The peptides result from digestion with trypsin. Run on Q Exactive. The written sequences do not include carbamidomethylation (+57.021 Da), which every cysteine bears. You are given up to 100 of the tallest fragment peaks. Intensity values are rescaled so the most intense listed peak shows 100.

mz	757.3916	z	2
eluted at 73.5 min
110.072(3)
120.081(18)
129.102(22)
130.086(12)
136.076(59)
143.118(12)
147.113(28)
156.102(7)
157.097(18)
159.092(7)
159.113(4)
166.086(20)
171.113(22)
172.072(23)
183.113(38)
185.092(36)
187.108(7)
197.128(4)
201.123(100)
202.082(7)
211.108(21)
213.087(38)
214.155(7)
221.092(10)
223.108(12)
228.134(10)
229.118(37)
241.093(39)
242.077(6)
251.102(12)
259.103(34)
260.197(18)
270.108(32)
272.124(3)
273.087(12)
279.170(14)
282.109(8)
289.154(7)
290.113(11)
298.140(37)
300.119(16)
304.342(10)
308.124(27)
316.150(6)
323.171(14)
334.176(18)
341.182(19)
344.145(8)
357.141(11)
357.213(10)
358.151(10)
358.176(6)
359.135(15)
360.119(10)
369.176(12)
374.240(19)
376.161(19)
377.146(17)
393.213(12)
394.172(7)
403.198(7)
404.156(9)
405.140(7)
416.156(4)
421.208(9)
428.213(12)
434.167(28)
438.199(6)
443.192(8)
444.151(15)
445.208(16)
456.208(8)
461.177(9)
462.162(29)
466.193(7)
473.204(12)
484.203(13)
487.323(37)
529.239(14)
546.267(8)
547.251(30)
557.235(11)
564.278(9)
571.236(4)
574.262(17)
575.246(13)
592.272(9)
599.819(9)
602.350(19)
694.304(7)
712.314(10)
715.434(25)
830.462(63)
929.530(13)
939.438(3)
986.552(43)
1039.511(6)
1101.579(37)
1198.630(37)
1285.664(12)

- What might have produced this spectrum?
  EVSPDGVDLDLNLK, 99%

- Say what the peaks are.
  147.113 y1+ | 260.197 y2+ | 374.240 y3+ | 487.323 y4+ | 602.350 y5+ | 715.434 y6+ | 830.462 y7+ | 929.530 y8+ | 986.552 y9+ | 1101.579 y10+ | 1198.630 y11+ | 599.819 y11++ | 1285.664 y12+ | 229.118 b2+ | 316.150 b3+ | 129.102 y1-H2O+ | 130.086 y1-NH3+ | 357.213 y3-NH3+ | 211.108 b2-H2O+ | 298.140 b3-H2O+ | 201.123 a2+ | 270.108 int PDG | 272.124 int DGV | 282.109 int SPD-H2O | 300.119 int SPD | 344.145 int DLD | 357.141 int SPDG | 369.176 int PDGV | 484.203 int PDGVD

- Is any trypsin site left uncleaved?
  None present.

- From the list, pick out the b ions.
  b2 and b3.